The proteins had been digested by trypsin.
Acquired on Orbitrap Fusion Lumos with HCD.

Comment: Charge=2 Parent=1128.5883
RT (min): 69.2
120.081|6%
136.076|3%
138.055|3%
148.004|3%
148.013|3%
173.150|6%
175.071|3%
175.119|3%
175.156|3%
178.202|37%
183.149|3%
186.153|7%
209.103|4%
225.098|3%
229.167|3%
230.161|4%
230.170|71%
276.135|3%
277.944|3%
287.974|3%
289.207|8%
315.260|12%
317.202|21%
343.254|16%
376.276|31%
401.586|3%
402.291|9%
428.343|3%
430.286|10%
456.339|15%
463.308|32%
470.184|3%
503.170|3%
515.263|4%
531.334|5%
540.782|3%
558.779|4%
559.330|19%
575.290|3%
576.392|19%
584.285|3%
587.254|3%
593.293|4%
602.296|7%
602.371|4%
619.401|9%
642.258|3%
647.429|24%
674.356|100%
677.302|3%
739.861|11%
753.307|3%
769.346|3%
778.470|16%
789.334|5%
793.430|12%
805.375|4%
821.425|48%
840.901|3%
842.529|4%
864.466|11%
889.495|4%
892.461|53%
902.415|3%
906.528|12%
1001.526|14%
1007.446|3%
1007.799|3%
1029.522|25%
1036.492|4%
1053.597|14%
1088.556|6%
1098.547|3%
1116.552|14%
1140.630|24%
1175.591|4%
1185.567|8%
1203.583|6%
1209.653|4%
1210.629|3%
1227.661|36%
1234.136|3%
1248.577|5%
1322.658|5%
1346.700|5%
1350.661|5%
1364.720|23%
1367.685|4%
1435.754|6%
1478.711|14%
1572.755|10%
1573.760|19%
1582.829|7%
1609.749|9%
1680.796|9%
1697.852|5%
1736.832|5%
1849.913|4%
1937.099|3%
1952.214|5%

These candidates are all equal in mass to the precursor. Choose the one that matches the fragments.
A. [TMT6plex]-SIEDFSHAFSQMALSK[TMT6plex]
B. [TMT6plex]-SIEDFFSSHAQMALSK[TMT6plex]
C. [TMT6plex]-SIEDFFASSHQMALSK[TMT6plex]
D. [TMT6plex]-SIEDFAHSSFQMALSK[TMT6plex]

D: [TMT6plex]-SIEDFAHSSFQMALSK[TMT6plex]. Tally of matched b and y ions: 24 for A, 21 for B, 21 for C and 31 for D.

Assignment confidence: 99%
Annotated peaks: 120.081 immonium F, 175.071 SS internal, 209.103 AH internal, 225.098 HS internal, 230.170 intact tag, 276.135 FQ internal, 289.207 a1, 317.202 b1, 376.276 y1, 402.291 a2, 430.286 b2, 463.308 y2, 531.334 a3, 558.779 b8^2+, 559.330 b3, 576.392 y3, 593.293 b9-H2O^2+, 602.296 b9^2+, 647.429 y4, 674.356 b4, 739.861 b11^2+, 778.470 y5, 793.430 a5, 805.375 b12^2+, 821.425 b5, 840.901 b13^2+, 864.466 a6, 889.495 y6-NH3, 892.461 b6, 906.528 y6, 1001.526 a7, 1029.522 b7, 1053.597 y7, 1088.556 a8, 1098.547 b8-H2O, 1116.552 b8, 1140.630 y8, 1175.591 a9, 1185.567 b9-H2O, 1203.583 b9, 1209.653 y9-H2O, 1210.629 y9-NH3, 1227.661 y9, 1322.658 a10, 1346.700 y10-H2O, 1350.661 b10, 1364.720 y10, 1435.754 y11, 1478.711 b11, 1582.829 y12, 1609.749 b12, 1680.796 b13, 1697.852 y13